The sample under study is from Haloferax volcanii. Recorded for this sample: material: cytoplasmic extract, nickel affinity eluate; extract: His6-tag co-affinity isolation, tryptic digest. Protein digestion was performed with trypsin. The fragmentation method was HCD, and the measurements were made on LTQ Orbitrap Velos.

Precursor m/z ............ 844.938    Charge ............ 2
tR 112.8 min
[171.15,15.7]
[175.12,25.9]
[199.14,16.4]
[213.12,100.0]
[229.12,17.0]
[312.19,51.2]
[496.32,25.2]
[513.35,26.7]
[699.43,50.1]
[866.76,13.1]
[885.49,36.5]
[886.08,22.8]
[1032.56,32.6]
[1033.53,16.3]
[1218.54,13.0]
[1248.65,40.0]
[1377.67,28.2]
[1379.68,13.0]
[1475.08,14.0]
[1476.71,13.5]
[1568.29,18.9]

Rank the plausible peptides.
(+42.01)-AVVESEFGEWPLKR (0.99)

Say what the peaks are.
175.12 [y1], 513.35 [y4], 699.43 [y5], 885.49 [y7], 1032.56 [y8], 1248.65 [y10], 1377.67 [y11], 213.12 [b2], 312.19 [b3], 496.32 [y4-NH3], 171.15 [internal VV-CO], 199.14 [internal VV], 229.12 [internal VE]

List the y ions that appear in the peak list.
y1, y4, y5, y7, y8, y10 and y11.

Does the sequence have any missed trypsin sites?
It contains 1, located after K13.

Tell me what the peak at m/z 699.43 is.
m/z 699.43 represents y5, namely the last 5 residues (WPLKR), charge 1+.

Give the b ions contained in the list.
b2 and b3.